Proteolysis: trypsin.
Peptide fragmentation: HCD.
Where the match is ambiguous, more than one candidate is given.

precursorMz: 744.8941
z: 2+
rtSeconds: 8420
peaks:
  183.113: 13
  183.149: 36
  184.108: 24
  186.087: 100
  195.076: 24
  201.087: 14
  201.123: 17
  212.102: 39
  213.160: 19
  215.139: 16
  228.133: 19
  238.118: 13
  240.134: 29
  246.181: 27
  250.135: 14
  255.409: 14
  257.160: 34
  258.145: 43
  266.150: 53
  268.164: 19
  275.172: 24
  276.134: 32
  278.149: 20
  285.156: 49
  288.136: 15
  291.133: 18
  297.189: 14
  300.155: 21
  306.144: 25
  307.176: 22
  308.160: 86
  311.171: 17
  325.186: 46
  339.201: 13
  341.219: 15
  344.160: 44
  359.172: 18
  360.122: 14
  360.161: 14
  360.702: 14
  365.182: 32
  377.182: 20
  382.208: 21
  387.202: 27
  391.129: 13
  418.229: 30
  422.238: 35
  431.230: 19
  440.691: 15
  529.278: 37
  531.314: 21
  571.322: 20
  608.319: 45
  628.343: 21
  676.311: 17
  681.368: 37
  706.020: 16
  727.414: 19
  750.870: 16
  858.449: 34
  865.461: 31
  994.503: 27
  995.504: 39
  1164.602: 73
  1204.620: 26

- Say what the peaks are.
  y2 = 275.17, y3 = 422.24, y4 = 608.32, y7 = 865.46, y8 = 994.50, y10 = 1164.60, b2 = 212.10, b3 = 325.19, b4 = 382.21, y2-H2O = 257.16, y2-NH3 = 258.15, b2-NH3 = 195.08, b3-H2O = 307.18, b3-NH3 = 308.16, b4-NH3 = 365.18, a2 = 184.11, a3 = 297.19, PIG internal = 268.16, GIE internal = 300.16, SIW internal = 387.20

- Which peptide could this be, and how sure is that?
  NPIGIEGSIWFQK (confidence 99%)
Another precursor seems to contribute: ANVAEVM[+15.9949]NIIGDVK (2+), giving b2 = 186.09, y2 = 246.18, b3 = 285.16, y4 = 418.23, y5 = 531.31, y11 = 1204.62